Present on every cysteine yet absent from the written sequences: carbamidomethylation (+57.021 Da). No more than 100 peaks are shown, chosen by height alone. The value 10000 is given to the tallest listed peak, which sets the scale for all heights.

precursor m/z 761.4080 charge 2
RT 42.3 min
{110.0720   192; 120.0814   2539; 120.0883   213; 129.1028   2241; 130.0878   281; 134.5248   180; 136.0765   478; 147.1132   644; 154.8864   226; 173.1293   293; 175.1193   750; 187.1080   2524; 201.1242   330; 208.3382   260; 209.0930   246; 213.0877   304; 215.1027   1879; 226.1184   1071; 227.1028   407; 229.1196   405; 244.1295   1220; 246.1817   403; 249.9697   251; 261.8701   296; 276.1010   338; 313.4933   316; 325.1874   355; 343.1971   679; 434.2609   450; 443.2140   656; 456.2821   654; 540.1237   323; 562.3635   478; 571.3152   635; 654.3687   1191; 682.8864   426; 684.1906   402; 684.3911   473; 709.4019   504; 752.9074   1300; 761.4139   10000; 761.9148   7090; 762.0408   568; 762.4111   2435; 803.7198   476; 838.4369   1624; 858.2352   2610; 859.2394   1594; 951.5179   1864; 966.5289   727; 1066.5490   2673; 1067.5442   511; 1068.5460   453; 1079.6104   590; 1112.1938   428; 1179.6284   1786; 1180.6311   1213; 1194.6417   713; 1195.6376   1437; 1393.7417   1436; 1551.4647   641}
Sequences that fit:
* KDVLDIEQFSTVK (0.90)
Modifications: none
Elemental formula: C68H112N16O23
Mass error: -4.7 ppm
Fragment annotation: imm F = 120.08, y1-H2O = 129.10, y1-NH3 = 130.09, y1 = 147.11, int(TV-CO) = 173.13, int(DV-CO) = 187.11, int(TV) = 201.12, int(DV) = 215.10, b2-H2O = 226.12, b2-NH3 = 227.10, int(LD) = 229.12, b2 = 244.13, y2 = 246.18, b3-H2O = 325.19, b3 = 343.20, y4 = 434.26, int(DVLD) = 443.21, b4 = 456.28, b5 = 571.32, b6 = 684.39, y6 = 709.40, p-NH3++ = 752.91, p++ = 761.41, p++ isotope = 761.91, p++ 2nd isotope = 762.41, y7 = 838.44, y8 = 951.52, y9 = 1066.55, y9 isotope = 1067.54, y9 2nd isotope = 1068.55, y10 = 1179.63, y10 isotope = 1180.63, y12 = 1393.74

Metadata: The sample comes from Homo sapiens. Fragmentation was done with HCD.